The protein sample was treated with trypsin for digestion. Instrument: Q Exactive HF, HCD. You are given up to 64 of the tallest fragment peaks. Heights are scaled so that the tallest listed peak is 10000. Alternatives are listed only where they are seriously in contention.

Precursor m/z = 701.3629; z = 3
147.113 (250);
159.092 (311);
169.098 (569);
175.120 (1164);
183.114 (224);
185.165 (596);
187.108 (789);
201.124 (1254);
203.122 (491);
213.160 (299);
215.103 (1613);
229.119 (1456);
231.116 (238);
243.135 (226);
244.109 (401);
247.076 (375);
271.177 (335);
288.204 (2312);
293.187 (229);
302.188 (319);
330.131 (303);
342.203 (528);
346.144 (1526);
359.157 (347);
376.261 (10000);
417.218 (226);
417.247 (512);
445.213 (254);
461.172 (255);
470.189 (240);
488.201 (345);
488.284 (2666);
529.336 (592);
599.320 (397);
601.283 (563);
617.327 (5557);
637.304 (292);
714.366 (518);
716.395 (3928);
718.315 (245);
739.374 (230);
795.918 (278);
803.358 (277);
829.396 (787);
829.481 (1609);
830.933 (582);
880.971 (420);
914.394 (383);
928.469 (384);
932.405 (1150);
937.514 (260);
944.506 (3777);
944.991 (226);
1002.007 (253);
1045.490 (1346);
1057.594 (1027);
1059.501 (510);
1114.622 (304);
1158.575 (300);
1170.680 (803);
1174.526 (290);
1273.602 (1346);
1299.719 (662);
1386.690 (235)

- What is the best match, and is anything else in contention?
  VDMVDDKELIDLVEAEIR (high)

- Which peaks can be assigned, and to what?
  - y1, 175.120
- y2, 288.204
- y3, 417.247
- y4, 488.284
- y5, 617.327
- y6, 716.395
- y7, 829.481
- y8, 944.506
- y9, 1057.594
- y10, 1170.680
- y11, 1299.719
- y17++, 1002.007
- b2, 215.103
- b3, 346.144
- b4, 445.213
- b7, 803.358
- b8, 932.405
- b9, 1045.490
- b10, 1158.575
- b11, 1273.602
- b11++, 637.304
- b12, 1386.690
- y2-NH3, 271.177
- y5-H2O, 599.320
- b8-H2O, 914.394
- a2, 187.108
- a4, 417.218
- internal LV-CO, 185.165
- internal ID-CO, 201.124
- internal MV-CO, 203.122
- internal LV, 213.160
- internal ID, 229.119
- internal MV, 231.116
- internal EL, 243.135
- internal DM, 247.076
- internal VDD, 330.131
- internal LID, 342.203
- internal DDK, 359.157
- internal DMVD, 461.172
- internal DDKE, 488.201